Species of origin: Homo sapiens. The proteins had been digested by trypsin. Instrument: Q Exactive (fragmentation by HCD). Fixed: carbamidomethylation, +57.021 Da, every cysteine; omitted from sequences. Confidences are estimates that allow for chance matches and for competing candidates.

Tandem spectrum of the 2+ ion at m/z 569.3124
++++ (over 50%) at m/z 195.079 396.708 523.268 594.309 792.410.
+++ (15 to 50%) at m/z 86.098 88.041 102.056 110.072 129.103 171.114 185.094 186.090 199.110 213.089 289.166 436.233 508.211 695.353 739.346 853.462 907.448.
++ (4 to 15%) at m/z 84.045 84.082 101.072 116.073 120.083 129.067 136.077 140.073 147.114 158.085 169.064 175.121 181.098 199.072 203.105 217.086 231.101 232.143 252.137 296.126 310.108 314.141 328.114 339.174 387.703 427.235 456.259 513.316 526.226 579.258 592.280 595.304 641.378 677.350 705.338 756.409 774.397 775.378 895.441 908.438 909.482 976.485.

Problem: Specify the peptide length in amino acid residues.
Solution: A total of 11 residues.

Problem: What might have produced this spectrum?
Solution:
- GQVPDQPAGLR (confidence 99%)

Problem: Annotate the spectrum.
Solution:
  84.045 Q-NH3 immonium
  86.098 L/I immonium
  88.041 D immonium
  101.072 Q immonium
  169.064 b2-NH3+
  175.121 y1+
  186.090 b2+
  427.235 y8++
  513.316 y5+
  641.378 y6+
  756.409 y7+
  775.378 b8-H2O+
  853.462 y8+

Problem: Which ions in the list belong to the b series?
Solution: b2.